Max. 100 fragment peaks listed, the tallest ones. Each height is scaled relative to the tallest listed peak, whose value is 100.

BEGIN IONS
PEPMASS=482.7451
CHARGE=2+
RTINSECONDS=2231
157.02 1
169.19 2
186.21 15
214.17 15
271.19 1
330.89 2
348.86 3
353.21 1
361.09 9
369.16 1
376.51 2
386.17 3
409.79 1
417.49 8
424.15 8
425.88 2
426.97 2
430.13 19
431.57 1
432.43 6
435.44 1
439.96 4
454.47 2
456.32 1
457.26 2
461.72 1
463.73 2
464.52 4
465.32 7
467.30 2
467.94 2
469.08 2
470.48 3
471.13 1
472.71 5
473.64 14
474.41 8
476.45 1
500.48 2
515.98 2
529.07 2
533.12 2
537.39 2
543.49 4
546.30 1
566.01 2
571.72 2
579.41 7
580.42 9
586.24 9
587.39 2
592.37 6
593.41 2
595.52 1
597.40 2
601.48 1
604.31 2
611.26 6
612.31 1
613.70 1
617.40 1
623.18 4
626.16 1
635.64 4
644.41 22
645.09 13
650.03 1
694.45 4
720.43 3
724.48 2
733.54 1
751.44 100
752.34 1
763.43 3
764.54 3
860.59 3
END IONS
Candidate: NVGDFASVR
Confidence: 99%
Runners-up: none
Modifications: none | Molecular formula: C41H65N13O14 | Matched intensity: 47% | Backbone bonds with an ion: 6 of 8 | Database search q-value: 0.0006 | Protein: Fibropellin-1 (A0A8W8JHD7) | Residues: 83-91 | Precursor neutral mass: 963.476 Da
Fragment assignments: 186.21 is a2+, 214.17 is b2+, 361.09 is y3+, 386.17 is b4+, 425.88 is y8++, 432.43 is y4+, 473.64 is precursor-H2O++, 579.41 is y5+, 586.24 is b6-H2O+, 604.31 is b6+, 694.45 is y6+, 751.44 is y7+, 752.34 is y7+ iso1

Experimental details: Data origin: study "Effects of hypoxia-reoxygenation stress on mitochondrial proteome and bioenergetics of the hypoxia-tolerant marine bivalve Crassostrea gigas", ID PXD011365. This sample is of Magallana gigas origin. Recorded for this sample: material: gill mitochondria. The digesting enzyme was trypsin. Fragmentation mode: CID. Fragments were measured at unit resolution, so match them within 0.5 m/z.